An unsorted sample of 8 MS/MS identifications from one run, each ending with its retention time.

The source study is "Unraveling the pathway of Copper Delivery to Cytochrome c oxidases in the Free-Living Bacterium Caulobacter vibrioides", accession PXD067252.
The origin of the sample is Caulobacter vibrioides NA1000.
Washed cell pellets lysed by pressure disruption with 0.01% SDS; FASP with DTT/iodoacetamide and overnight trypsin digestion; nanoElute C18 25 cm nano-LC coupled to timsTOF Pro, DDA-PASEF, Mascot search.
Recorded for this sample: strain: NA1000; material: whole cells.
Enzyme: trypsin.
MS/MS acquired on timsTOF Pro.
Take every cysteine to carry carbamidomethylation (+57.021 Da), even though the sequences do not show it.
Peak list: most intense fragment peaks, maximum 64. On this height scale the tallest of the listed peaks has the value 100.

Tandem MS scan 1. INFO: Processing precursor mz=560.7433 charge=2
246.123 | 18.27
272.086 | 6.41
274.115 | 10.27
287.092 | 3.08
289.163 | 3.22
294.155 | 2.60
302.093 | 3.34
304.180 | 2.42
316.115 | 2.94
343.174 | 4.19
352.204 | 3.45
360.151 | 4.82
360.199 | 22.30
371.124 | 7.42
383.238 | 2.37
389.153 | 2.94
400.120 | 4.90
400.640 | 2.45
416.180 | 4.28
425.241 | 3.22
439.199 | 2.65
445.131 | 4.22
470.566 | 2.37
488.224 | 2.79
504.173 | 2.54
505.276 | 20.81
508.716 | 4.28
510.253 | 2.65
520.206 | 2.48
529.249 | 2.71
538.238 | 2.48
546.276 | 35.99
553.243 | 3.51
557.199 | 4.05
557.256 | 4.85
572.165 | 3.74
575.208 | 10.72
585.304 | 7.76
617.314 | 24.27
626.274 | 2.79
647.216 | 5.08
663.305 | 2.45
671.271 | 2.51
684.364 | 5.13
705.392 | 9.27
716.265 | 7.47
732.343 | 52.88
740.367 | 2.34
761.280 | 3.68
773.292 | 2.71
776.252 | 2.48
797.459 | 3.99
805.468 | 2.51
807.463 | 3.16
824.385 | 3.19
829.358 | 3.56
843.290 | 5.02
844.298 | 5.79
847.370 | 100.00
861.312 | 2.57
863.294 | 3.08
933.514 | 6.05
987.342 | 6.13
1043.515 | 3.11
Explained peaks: 289.163 = y3, 360.199 = y4, 546.276 = y5, 617.314 = y6, 732.343 = y7, 847.370 = y8, 274.115 = b2, 504.173 = b4, 575.208 = b5, 761.280 = b6, 343.174 = y4-NH3, 529.249 = y5-NH3, 829.358 = y8-H2O, 508.716 = y9-NH3++, 557.199 = b5-H2O, 246.123 = a2
Best match: SWDDAWAGGR
Probability correct: 0.99
Other contenders: none found
Eluted at 35.6 min

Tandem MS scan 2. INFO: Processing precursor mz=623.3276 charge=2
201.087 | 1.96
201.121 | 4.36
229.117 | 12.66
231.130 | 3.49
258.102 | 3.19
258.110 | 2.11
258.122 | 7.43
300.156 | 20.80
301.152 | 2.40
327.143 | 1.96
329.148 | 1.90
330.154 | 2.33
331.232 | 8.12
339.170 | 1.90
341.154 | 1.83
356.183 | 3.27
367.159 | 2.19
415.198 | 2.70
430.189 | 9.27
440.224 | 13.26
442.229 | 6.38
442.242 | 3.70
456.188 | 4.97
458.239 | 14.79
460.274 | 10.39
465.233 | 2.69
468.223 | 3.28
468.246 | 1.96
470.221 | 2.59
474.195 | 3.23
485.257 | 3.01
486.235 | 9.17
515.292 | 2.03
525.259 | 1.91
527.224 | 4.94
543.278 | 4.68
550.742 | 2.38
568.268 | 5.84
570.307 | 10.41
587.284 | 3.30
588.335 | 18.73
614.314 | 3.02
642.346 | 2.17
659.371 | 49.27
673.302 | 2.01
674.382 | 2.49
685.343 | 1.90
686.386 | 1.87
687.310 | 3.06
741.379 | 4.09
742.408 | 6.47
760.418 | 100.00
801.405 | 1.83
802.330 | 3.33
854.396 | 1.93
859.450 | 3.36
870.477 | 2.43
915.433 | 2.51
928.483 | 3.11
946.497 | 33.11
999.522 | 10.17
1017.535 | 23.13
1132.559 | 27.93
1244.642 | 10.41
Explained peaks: 331.232 = y3, 460.274 = y4, 588.335 = y5, 659.371 = y6, 760.418 = y7, 946.497 = y8, 1017.535 = y9, 1132.559 = y10, 229.117 = b2, 300.156 = b3, 486.235 = b4, 587.284 = b5, 915.433 = b8, 642.346 = y6-NH3, 742.408 = y7-H2O, 928.483 = y8-H2O, 465.233 = y8-NH3++, 999.522 = y9-H2O, 468.223 = b4-H2O, 201.121 = a2, 458.239 = a4, 614.314 = precursor-H2O++, 258.110 = int(QE), 258.122 = int(AW), 301.152 = int(TAQ), 329.148 = int(AQE), 442.229 = int(AQEL), 474.195 = int(DAWT)
Best match: IDAWTAQELAK
Probability correct: 0.99
Other contenders: none found
Eluted at 33.5 min

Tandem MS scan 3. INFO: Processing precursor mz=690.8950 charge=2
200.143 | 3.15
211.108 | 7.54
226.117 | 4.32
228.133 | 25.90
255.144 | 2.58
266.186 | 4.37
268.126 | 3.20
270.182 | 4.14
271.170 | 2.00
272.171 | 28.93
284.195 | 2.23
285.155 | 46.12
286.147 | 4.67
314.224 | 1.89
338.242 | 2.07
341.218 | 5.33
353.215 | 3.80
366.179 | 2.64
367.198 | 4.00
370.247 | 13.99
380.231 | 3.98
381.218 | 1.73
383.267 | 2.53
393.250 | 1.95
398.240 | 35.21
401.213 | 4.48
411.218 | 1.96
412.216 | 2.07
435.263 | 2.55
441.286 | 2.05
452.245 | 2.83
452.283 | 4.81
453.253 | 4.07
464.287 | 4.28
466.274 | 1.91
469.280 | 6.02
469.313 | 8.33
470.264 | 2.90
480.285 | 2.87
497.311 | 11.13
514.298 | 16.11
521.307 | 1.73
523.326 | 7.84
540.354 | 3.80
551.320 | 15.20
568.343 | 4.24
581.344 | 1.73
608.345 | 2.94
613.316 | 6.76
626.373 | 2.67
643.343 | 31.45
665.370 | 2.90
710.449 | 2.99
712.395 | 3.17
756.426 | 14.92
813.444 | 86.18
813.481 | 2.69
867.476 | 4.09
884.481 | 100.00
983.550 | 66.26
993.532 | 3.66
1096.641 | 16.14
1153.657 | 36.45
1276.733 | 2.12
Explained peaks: 272.171 = y2, 401.213 = y3, 514.298 = y4, 643.343 = y5, 756.426 = y6, 813.444 = y7, 884.481 = y8, 983.550 = y9, 1096.641 = y10, 1153.657 = y11, 228.133 = b2, 285.155 = b3, 398.240 = b4, 497.311 = b5, 568.343 = b6, 255.144 = y2-NH3, 211.108 = b2-NH3, 268.126 = b3-NH3, 380.231 = b4-H2O, 480.285 = b5-NH3, 551.320 = b6-NH3, 608.345 = b7-NH3, 370.247 = a4, 469.313 = a5, 270.182 = int(GLV), 284.195 = int(LGL), 341.218 = int(GLVA), 383.267 = int(LGLV)
Best match: NLGLVAGIELEPR
Probability correct: 0.99
Other contenders: none found
Eluted at 41.0 min

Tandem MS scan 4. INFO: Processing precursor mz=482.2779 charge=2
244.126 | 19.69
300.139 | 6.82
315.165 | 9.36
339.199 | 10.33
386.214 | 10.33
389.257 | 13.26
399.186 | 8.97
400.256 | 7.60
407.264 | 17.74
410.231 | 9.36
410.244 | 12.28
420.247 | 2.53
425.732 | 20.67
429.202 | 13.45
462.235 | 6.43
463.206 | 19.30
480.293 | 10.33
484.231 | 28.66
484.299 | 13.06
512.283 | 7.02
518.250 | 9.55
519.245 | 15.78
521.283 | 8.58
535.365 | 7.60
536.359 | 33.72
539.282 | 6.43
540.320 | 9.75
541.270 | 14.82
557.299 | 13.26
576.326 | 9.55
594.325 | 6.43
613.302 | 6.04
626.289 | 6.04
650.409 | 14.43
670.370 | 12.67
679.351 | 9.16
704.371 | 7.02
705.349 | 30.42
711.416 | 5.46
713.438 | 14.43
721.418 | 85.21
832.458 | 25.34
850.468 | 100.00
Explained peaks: 407.264 = y3, 535.365 = y4, 721.418 = y6, 850.468 = y7, 425.732 = y7++, 429.202 = b4, 557.299 = b5, 670.370 = b6, 389.257 = y3-H2O, 832.458 = y7-H2O, 539.282 = b5-H2O, 315.165 = int(ADK)
Best match: IEADKLFK
Probability correct: 0.95
Other contenders: none found
Eluted at 36.5 min

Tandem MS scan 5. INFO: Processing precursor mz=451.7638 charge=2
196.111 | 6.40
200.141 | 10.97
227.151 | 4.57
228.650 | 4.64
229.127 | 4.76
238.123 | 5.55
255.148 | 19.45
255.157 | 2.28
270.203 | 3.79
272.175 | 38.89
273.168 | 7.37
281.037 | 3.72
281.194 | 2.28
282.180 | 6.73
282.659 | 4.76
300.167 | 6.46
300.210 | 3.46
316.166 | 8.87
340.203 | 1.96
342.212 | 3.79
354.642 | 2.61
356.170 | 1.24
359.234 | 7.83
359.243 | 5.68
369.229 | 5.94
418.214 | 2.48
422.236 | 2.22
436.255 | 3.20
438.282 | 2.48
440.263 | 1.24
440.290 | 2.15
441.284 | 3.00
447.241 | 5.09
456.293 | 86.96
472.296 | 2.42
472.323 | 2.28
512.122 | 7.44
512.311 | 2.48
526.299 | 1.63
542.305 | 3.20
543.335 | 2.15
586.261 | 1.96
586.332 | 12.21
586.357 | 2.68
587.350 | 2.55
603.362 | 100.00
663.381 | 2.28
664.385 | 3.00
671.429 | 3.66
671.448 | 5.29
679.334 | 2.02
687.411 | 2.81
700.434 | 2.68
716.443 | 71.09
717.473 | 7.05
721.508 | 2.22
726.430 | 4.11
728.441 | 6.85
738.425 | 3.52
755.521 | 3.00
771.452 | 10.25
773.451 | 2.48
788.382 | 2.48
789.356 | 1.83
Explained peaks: 359.243 = y3, 456.293 = y4, 228.650 = y4++, 603.362 = y5, 716.443 = y6, 300.167 = b2, 447.241 = b3, 229.127 = y2-NH3, 342.212 = y3-NH3, 438.282 = y4-H2O, 586.332 = y5-NH3, 272.175 = a2, 282.180 = int(PIA)
Best match: WLFPIAR
Probability correct: 0.90
Other contenders: none found
Eluted at 42.2 min

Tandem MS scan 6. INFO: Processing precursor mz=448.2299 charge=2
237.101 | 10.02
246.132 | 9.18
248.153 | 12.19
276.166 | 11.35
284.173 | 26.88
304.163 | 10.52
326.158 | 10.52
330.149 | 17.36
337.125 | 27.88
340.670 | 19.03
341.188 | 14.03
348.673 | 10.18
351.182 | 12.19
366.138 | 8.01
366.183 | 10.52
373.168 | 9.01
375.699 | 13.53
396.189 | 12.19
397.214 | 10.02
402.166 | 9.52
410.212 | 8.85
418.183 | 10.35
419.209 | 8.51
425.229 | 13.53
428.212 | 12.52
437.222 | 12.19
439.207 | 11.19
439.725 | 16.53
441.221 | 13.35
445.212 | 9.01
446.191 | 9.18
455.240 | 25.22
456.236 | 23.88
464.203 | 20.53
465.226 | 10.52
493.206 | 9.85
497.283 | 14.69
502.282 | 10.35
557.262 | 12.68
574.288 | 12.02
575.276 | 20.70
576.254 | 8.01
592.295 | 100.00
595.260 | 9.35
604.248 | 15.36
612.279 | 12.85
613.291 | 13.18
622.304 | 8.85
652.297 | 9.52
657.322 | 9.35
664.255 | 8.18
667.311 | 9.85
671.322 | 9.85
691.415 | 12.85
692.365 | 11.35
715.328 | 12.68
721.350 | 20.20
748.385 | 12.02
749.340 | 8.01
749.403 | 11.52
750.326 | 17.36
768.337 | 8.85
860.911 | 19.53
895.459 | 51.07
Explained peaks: 284.173 = y2, 341.188 = y3, 455.240 = y4, 592.295 = y5, 748.385 = y7, 304.163 = b3, 441.221 = b4, 612.279 = b6, 749.340 = b7, 437.222 = y4-H2O, 575.276 = y5-NH3, 366.183 = y7-NH3++, 595.260 = b6-NH3, 276.166 = a3, 721.350 = a7, 439.725 = precursor-NH3++
Best match: FGVHNGHK
Probability correct: 0.98
Other contenders: none found
Eluted at 11.0 min

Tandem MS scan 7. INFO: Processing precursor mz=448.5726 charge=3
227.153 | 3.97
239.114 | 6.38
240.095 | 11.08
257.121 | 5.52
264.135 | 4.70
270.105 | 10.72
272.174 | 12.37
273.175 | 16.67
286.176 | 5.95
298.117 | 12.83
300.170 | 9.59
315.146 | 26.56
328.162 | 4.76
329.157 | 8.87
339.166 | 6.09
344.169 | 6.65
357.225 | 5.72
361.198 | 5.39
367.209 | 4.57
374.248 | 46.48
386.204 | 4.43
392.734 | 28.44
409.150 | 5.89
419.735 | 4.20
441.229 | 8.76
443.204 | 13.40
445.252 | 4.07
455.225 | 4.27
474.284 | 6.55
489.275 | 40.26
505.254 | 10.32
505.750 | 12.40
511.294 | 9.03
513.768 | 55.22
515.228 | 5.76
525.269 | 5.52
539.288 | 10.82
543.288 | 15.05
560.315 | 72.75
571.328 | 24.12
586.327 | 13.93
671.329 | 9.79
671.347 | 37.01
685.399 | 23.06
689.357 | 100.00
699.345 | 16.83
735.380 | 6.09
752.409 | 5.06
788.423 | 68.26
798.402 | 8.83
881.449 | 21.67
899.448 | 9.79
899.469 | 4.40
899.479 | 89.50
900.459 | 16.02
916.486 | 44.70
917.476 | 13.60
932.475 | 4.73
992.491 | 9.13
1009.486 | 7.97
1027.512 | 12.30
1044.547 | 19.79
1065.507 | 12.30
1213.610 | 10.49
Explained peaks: 374.248 = y3, 489.275 = y4, 560.315 = y5, 689.357 = y6, 788.423 = y7, 916.486 = y8, 1044.547 = y9, 300.170 = b2, 357.225 = y3-NH3, 543.288 = y5-NH3, 671.347 = y6-H2O, 386.204 = y7-NH3++, 899.448 = y8-NH3, 1027.512 = y9-NH3, 513.768 = y9-H2O++, 1213.610 = y10-NH3, 272.174 = a2, 315.146 = int(WQ), 443.204 = int(WQQ)
Best match: IWQQVEADKAR
Probability correct: 0.99
Other contenders: none found
Eluted at 21.4 min

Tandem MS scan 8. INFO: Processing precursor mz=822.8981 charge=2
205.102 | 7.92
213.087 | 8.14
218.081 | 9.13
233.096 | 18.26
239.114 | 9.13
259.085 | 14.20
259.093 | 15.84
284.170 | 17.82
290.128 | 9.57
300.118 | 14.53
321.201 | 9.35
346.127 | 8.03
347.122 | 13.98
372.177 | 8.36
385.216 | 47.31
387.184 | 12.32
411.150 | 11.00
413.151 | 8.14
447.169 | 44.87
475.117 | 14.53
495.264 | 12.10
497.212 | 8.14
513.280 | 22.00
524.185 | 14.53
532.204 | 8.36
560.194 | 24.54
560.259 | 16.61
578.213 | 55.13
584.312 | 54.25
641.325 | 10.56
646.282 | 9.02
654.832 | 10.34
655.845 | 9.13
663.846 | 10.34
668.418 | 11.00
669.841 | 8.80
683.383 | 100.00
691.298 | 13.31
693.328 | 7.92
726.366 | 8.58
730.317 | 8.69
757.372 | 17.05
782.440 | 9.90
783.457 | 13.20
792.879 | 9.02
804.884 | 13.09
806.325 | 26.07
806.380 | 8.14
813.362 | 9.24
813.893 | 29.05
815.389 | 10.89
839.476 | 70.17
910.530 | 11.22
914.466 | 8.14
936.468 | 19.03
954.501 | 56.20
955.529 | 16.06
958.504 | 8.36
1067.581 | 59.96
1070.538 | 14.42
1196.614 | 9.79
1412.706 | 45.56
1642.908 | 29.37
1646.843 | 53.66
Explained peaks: 284.170 = y2, 385.216 = y3, 513.280 = y4, 584.312 = y5, 683.383 = y6, 782.440 = y7, 839.476 = y8, 954.501 = y9, 1067.581 = y10, 1196.614 = y11, 1412.706 = y13, 757.372 = y14++, 233.096 = b2, 578.213 = b5, 691.298 = b6, 806.325 = b7, 495.264 = y4-H2O, 654.832 = y12-NH3++, 560.194 = b5-H2O, 205.102 = a2, 813.893 = precursor-H2O++, 239.114 = int(TH), 259.093 = int(EE), 346.127 = int(SEE), 372.177 = int(EEL), 447.169 = int(TSEE)
Best match: MTSEELDGVVAQTHK
Probability correct: 0.99
Other contenders: none found
Eluted at 33.5 min